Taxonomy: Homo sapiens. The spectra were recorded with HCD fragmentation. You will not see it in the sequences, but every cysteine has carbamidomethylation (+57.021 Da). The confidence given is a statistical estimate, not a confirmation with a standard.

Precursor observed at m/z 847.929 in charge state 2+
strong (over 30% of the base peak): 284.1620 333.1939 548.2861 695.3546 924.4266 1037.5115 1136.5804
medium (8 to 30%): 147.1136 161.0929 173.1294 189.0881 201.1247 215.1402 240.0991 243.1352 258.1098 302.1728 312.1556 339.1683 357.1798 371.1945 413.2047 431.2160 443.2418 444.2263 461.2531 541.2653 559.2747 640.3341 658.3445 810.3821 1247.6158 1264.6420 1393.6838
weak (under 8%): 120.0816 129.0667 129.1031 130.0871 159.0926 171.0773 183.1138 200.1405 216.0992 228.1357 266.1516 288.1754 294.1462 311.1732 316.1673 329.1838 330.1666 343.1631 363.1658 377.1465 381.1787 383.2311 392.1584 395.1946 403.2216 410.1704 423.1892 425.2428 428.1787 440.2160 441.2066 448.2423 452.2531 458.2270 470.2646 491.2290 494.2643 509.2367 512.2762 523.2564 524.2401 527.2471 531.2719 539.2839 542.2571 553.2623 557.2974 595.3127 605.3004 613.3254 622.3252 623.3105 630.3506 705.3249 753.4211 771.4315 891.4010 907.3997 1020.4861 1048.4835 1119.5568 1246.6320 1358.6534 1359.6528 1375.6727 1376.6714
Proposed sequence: TSIEQVLNDFSQWK
Estimated confidence: very strong
Mods: none
Chemical formula: C76H115N19O25
Monoisotopic mass: 1693.8312 Da
Precursor neutral mass: 1693.843 Da
Peak labels: 1037.51 y8 | 924.43 y7 | 284.16 b3-H2O | 1136.58 y9 | 333.19 y2 | 548.29 y4 | 695.35 y5 | 189.09 b2 | 810.38 y6 | 431.22 b4 | 243.14 internal IE | 258.11 internal EQ | 371.19 internal IEQ | 1247.62 y10-NH3 | 1264.64 y10 | 1393.68 y11 | 240.10 internal EQ-H2O | 302.17 b3 | 658.34 b6 | 559.27 b5 | 339.17 internal EQV-H2O | 147.11 y1 | 444.23 y3-NH3 | 413.20 b4-H2O | 541.27 b5-H2O | 640.33 b6-H2O | 461.25 y3 | 161.09 a2 | 443.24 y3-H2O | 173.13 internal SI-CO | 312.16 internal SIE-H2O | 357.18 internal EQV | 201.12 internal SI | 215.14 internal IE-CO | 159.09 imm. W | 1020.49 y8-NH3 | 130.09 y1-NH3 | 907.40 y7-NH3 | 228.14 internal QV | 171.08 b2-H2O | 403.22 a4 | 1376.67 y11-H2O iso1 | 458.23 internal SIEQ | 470.26 internal IEQV | 330.17 internal SIE | 200.14 internal QV-CO | 377.15 internal NDF | 216.10 internal SQ | 343.16 internal LND | 129.10 y1-H2O | 183.11 internal SI-H2O | 316.17 y2-NH3 | 1119.56 y9-NH3 | 1375.67 y11-H2O | 120.08 imm. F | 1246.63 y10-H2O | 363.17 internal FSQ | 630.35 a6 | 771.43 b7 | 753.42 b7-H2O